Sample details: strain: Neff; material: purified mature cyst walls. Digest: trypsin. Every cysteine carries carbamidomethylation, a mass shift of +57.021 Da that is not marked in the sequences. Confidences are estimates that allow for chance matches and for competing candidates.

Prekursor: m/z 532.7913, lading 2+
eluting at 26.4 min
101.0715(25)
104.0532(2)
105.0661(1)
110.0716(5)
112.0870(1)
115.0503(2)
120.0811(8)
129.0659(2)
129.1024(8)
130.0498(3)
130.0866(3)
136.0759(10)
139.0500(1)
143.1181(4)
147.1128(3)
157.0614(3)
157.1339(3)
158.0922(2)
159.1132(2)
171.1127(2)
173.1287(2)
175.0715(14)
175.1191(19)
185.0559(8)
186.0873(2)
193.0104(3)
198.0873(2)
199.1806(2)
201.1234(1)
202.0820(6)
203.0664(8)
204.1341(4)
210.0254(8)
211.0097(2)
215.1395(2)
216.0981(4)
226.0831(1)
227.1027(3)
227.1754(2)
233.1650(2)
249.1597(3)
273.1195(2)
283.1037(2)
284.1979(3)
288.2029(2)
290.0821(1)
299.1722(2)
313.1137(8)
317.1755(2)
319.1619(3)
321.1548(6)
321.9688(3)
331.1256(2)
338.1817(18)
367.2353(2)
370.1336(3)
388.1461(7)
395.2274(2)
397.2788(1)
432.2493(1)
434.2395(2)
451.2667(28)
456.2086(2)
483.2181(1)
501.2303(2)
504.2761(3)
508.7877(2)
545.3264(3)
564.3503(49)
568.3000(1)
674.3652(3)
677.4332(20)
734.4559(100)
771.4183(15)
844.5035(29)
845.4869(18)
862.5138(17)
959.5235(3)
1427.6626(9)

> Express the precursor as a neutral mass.
The value is 1063.568 Da, the product of (m/z − 1.00728) and 2.

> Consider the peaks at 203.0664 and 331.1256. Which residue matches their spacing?
The interval measures 128.0592 and matches glutamine (Q), residue mass 128.0586.

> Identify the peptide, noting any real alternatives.
DSQGLLLYR
P(correct): 99%
Runners-up: -

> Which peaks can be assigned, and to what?
101.07 imm Q, 112.09 imm R-NH3, 136.08 imm Y, 143.12 int GL-CO, 158.09 y1-NH3, 171.11 int GL, 175.07 a2, 175.12 y1, 185.06 b2-H2O, 186.09 int QG, 198.09 int SQ-H2O, 199.18 int LL-CO, 203.07 b2, 216.10 int SQ, 227.18 int LL, 273.12 int SQG, 284.20 int GLL, 299.17 int QGL, 313.11 b3-H2O, 321.15 y2-NH3, 331.13 b3, 338.18 y2, 370.13 b4-H2O, 388.15 b4, 397.28 int GLLL, 434.24 y3-NH3, 451.27 y3, 483.22 b5-H2O, 501.23 b5, 564.35 y4, 677.43 y5, 734.46 y6, 845.49 y7-NH3, 862.51 y7

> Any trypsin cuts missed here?
Missed cleavages: none.

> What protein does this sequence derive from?
C2 domain containing protein (ACA1_077030, L8GL98), residues 258 to 266.